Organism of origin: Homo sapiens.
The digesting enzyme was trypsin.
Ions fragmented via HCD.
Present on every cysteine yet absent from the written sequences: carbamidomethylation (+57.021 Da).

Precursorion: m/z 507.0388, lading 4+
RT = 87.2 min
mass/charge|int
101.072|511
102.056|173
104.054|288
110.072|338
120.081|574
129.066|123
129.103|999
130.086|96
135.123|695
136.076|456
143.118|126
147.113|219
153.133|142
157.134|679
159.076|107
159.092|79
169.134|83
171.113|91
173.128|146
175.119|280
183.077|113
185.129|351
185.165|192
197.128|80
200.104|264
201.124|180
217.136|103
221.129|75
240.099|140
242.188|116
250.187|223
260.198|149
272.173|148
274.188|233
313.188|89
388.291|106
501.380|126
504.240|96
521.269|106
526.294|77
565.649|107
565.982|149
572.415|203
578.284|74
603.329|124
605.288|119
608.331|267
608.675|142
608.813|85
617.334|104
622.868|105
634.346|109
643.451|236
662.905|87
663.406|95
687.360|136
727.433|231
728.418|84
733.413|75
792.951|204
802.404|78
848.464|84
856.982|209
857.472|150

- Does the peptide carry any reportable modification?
  No, there is none to report.

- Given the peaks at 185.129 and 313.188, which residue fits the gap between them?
  The gap is 128.059, which matches glutamine (Q), residue mass 128.059.

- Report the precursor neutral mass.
  It comes to 2024.126 Da, via (m/z − 1.00728) × 4.

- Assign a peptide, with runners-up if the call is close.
  LAQQMENRPSVQAALKLK
P(correct): 99%

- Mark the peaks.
  m/z 101.07: Imm-Q
m/z 102.06: Imm-E
m/z 104.05: Imm-M
m/z 129.10: y1-H2O
m/z 130.09: y1-NH3
m/z 147.11: y1
m/z 157.13: a2
m/z 185.13: b2
m/z 242.19: y2-H2O
m/z 260.20: y2
m/z 313.19: b3
m/z 388.29: y3
m/z 501.38: y4
m/z 572.42: y5
m/z 578.28: b10++
m/z 643.45: y6
m/z 662.91: y12++
m/z 663.41: y12++ M+1
m/z 727.43: y13++
m/z 792.95: y14++
m/z 848.46: y15-NH3++
m/z 856.98: y15++

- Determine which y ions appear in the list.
  y1, y2, y3, y4, y5, y6, y12, y13, y14 and y15.

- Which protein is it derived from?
  Chromatin target of PRMT1 protein (CHTOP, Q9Y3Y2), residues 55 to 72.